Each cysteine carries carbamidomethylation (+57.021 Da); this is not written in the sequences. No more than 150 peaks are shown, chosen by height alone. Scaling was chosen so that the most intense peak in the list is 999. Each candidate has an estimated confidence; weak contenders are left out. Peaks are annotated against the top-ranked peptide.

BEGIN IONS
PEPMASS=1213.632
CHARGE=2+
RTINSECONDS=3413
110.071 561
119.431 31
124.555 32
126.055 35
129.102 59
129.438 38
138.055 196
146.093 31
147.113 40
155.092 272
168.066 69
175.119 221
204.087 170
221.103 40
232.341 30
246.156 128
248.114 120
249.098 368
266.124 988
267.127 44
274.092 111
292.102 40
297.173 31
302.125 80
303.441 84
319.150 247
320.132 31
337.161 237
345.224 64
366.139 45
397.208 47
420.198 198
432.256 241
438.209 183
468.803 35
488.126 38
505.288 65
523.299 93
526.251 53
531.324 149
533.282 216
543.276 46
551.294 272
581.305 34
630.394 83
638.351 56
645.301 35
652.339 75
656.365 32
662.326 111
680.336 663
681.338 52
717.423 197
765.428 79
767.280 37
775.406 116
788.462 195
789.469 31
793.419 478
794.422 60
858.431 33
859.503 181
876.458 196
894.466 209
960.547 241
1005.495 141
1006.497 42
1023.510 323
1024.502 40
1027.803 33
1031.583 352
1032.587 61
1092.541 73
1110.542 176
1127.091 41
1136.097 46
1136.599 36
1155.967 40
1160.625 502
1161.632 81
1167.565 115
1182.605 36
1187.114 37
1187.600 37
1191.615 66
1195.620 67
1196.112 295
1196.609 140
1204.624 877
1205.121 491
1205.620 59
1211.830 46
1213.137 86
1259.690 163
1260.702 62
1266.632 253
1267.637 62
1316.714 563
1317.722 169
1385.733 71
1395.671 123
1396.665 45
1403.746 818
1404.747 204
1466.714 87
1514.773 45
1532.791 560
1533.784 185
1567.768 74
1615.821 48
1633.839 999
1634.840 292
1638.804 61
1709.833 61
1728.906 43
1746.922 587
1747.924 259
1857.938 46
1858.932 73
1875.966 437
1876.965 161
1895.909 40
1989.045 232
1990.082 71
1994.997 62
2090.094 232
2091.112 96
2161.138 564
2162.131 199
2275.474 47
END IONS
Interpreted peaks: 175.12 -> y1 +R | 246.16 -> y2 +A | 345.22 -> y3 +V | 432.26 -> y4 +S | 531.32 -> y5 +V | 630.39 -> y6 +V | 717.42 -> y7 +S | 788.46 -> y8 +A | 859.50 -> y9 +A | 960.55 -> y10 +T | 1031.58 -> y11 +A | 1160.63 -> y12 +E | 1259.69 -> y13 +V | 1316.71 -> y14 +G | 1403.75 -> y15 +S | 1532.79 -> y16 +E | 1633.84 -> y17 +T | 1746.92 -> y18 +L | 1875.97 -> y19 +E | 1989.05 -> y20 +L | 2090.09 -> y21 +T | 2161.14 -> y22 +A | 266.12 -> b2 +HQ | 337.16 -> b3 +A | 438.21 -> b4 +T | 551.29 -> b5 +L | 680.34 -> b6 +E | 793.42 -> b7 +L | 894.47 -> b8 +T | 1023.51 -> b9 +E | 1110.54 -> b10 +S | 1167.57 -> b11 +G | 1266.63 -> b12 +V | 1395.67 -> b13 +E | 1466.71 -> b14 +A | 1567.77 -> b15 +T | 1638.80 -> b16 +A | 1709.83 -> b17 +A | 1995.00 -> b20 +SVV | 1385.73 -> y15-H2O | 1514.77 -> y16-H2O | 1615.82 -> y17-H2O | 1728.91 -> y18-H2O | 1857.94 -> y19-H2O | 1858.93 -> y19-NH3 | 1136.10 -> y23-H2O^2 | 248.11 -> b2-H2O | 249.10 -> b2-NH3 | 319.15 -> b3-H2O | 320.13 -> b3-NH3 | 420.20 -> b4-H2O | 533.28 -> b5-H2O | 662.33 -> b6-H2O | 775.41 -> b7-H2O | 876.46 -> b8-H2O | 1005.50 -> b9-H2O | 1092.54 -> b10-H2O | 523.30 -> a5 | 652.34 -> a6 | 765.43 -> a7 | 1204.62 -> precursor-H2O^2 | 110.07 -> immonium H | 267.13 -> b2 13C | 681.34 -> b6 13C | 789.47 -> y8 13C | 794.42 -> b7 13C | 1006.50 -> b9-H2O 13C | 1032.59 -> y11 13C | 1136.60 -> y23-H2O^2 13C | 1161.63 -> y12 13C | 1205.12 -> precursor-H2O^2 13C | 1205.62 -> precursor-H2O^2 13C2 | 1260.70 -> y13 13C | 1267.64 -> b12 13C | 1317.72 -> y14 13C | 1396.67 -> b13 13C | 1404.75 -> y15 13C | 1533.78 -> y16 13C | 1634.84 -> y17 13C | 1747.92 -> y18 13C | 1876.97 -> y19 13C | 2091.11 -> y21 13C | 2162.13 -> y22 13C
Hits:
* HQATLELTESGVEATAASVVSVAR	almost certain
PTMs: none; Theoretical neutral mass: 2425.2449 Da; Explained intensity: 86%; Precursor neutral mass: 2425.249 Da; Stretches of unproven order: H1-Q2

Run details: Digestion was done with trypsin. Source instrument: Q Exactive HF-X.